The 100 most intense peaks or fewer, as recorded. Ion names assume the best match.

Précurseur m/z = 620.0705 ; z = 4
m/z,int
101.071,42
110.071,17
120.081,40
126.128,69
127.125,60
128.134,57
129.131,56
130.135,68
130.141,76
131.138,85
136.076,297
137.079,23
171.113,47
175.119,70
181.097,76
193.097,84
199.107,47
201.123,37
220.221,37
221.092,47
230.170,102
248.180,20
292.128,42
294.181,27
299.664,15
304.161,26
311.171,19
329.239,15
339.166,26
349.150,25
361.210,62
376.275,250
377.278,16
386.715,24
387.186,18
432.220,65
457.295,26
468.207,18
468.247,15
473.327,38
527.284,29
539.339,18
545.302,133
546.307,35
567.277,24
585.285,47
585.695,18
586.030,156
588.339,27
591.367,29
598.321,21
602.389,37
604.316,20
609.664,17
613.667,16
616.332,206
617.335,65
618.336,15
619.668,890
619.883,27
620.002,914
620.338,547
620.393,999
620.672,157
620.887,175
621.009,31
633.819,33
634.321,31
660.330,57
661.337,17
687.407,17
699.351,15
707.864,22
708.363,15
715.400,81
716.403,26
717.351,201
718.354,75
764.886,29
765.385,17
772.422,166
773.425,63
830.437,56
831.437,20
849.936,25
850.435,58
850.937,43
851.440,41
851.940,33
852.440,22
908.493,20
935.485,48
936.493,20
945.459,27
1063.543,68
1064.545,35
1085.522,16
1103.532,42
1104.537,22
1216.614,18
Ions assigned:
- immonium Y, 136.076
- b(4), 616.332
- y(6), 717.351
- b(6), 772.422
- cleaved tag, 230.170
- reporter ion, 131.138
- int GY-CO, 193.097
- b(5), 715.400
- int PT-H2O, 181.097
- reporter ion, 130.141
- y(6) iso1, 718.354
- y(1), 175.119
- reporter ion, 126.128
- b(8), 1063.543
- reporter ion, 130.135
- y(3), 432.220
- b(4) iso1, 617.335
- b(6) iso1, 773.425
- b(1), 361.210
- reporter ion, 127.125
- y(5), 660.330
- reporter ion, 128.134
- reporter ion, 129.131
- y(7), 830.437
- b(7), 935.485
- int PT, 199.107
- int GY, 221.092
- int PTLGTD, 585.285
- int AV, 171.113
- int YQ, 292.128
- y(10), 1103.532
- immonium Q, 101.071
- b(8) iso1, 1064.545
- b(3)-H2O, 527.284
- y(8), 945.459
- a(4), 588.339
- b(5) iso1, 716.403
- y(2), 304.161
- int GYQ, 349.150
- immonium Y iso1, 137.079
- y(13)++, 707.864
- y(10) iso1, 1104.537
- b(4)-H2O, 598.321
- y(7) iso1, 831.437
- b(7) iso1, 936.493
- int LGTD, 387.186
- y(11), 1216.614
- y(5) iso1, 661.337
- a(5), 687.407
- y(10)-H2O, 1085.522
- b(4) iso2, 618.336
- y(13)++ iso1, 708.363
Assignment: (tmt)-MPSAVGYQPTLGTDLGDLQER, probability 99%
PTMs: a TMT 6/10/11-plex tag on the N-terminus; Calculated monoisotopic mass: 2476.2471 Da; Explained intensity: 37%; Bonds covered: 15 of 20; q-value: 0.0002; Source protein: ATP synthase subunit beta (atpD, A0A6P1ZNR4); Species: Oceanidesulfovibrio marinus; Precursor neutral mass: 2476.253 Da; Residues the ladder does not order: P2-A4, P9-T10, G12-T13, D17-L18

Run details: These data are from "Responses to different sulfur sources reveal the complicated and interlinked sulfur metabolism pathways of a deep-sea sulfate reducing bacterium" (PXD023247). Sampled organism(s): Oceanidesulfovibrio marinus. Experimental condition: run type: fraction series; strain: CS1; material: cells. The digestion used trypsin. Recorded with HCD fragmentation (instrument: Q Exactive Plus).